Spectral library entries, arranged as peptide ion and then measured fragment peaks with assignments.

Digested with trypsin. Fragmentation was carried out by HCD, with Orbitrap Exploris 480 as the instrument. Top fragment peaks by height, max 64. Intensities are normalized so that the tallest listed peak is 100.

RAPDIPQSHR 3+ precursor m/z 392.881
<pre>
mass=101.072;height=4 = imm(Q)
mass=102.056;height=6
mass=104.054;height=5
mass=110.072;height=20 = imm(H)
mass=129.103;height=25
mass=136.077;height=8
mass=147.115;height=8
mass=175.121;height=16 = y1
mass=201.124;height=23 = internal DI-CO
mass=215.638;height=5
mass=229.120;height=5 = internal DI
mass=256.136;height=4
mass=279.157;height=64
mass=294.005;height=5
mass=295.149;height=5 = y2-NH3
mass=312.666;height=33 = y5^2+
mass=368.240;height=4
mass=399.211;height=21 = y3
mass=423.210;height=6
mass=431.240;height=5
mass=440.226;height=100 = b4
mass=460.254;height=15
mass=471.269;height=6
mass=490.266;height=5
mass=510.252;height=6 = y4-NH3
mass=527.271;height=21 = y4
mass=553.314;height=28 = b5
mass=554.324;height=6
mass=557.307;height=28
mass=624.322;height=44 = y5
mass=719.409;height=5 = y6-H2O
</pre>
Confidence: 99%

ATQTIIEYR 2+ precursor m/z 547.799
<pre>
mass=100.076;height=11
mass=101.072;height=35 = imm(Q)
mass=110.061;height=4
mass=115.087;height=3
mass=119.082;height=3
mass=127.087;height=7
mass=129.066;height=3
mass=143.082;height=3
mass=145.098;height=25 = a2
mass=155.082;height=19 = b2-H2O
mass=158.093;height=3 = y1-NH3
mass=172.109;height=3
mass=173.093;height=18 = b2
mass=175.120;height=13 = y1
mass=184.109;height=2
mass=185.092;height=3
mass=195.078;height=3
mass=202.120;height=3 = internal TQ-CO
mass=212.104;height=16 = internal TQ-H2O
mass=213.088;height=4
mass=230.115;height=17 = internal TQ
mass=240.099;height=5
mass=243.135;height=2 = internal IE
mass=255.146;height=2
mass=280.168;height=3
mass=283.142;height=14 = b3-H2O
mass=301.152;height=4 = b3
mass=308.163;height=3
mass=313.152;height=4 = internal TQT-H2O
mass=321.158;height=5 = y2-NH3
mass=325.189;height=2
mass=331.163;height=2 = internal TQT
mass=338.184;height=44 = y2
mass=341.146;height=2
mass=357.179;height=2
mass=358.174;height=2
mass=384.191;height=17 = b4-H2O
mass=402.200;height=11 = b4
mass=411.262;height=2
mass=439.259;height=3
mass=443.746;height=12
mass=450.202;height=3 = y3-NH3
mass=452.751;height=38 = y7-H2O^2+
mass=467.227;height=35 = y3
mass=469.281;height=3
mass=494.763;height=3
mass=497.275;height=5 = b5-H2O
mass=503.277;height=6 = y8-H2O^2+
mass=508.267;height=3
mass=530.279;height=4
mass=538.796;height=6 = precursor-H2O^2+
mass=563.289;height=2 = y4-NH3
mass=580.312;height=96 = y4
mass=693.397;height=56 = y5
mass=750.416;height=3
mass=776.440;height=5 = y6-H2O
mass=793.468;height=3
mass=794.446;height=100 = y6
mass=804.427;height=3
mass=887.471;height=4
mass=904.492;height=10 = y7-H2O
mass=905.480;height=20 = y7-NH3
mass=922.506;height=41 = y7
mass=951.533;height=3
</pre>
Confidence: 99%

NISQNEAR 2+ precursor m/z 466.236
<pre>
mass=101.072;height=1 = imm(Q)
mass=105.068;height=1
mass=110.072;height=1
mass=129.104;height=4
mass=130.087;height=1
mass=141.104;height=4
mass=147.114;height=2
mass=155.119;height=6
mass=175.121;height=4 = y1
mass=183.114;height=7
mass=200.140;height=59 = a2
mass=216.101;height=2 = internal SQ
mass=228.136;height=9 = b2
mass=246.157;height=6 = y2
mass=259.349;height=1
mass=315.168;height=1 = b3
mass=375.201;height=2 = y3
mass=414.206;height=3
mass=416.186;height=2
mass=434.680;height=1
mass=472.216;height=3 = y4-NH3
mass=489.243;height=8 = y4
mass=592.322;height=1
mass=599.295;height=1 = y5-H2O
mass=600.276;height=2 = y5-NH3
mass=617.303;height=11 = y5
mass=686.330;height=2 = y6-H2O
mass=687.314;height=4 = y6-NH3
mass=704.336;height=100 = y6
mass=817.424;height=1 = y7
mass=827.405;height=18
mass=859.205;height=1
</pre>
Confidence: 99%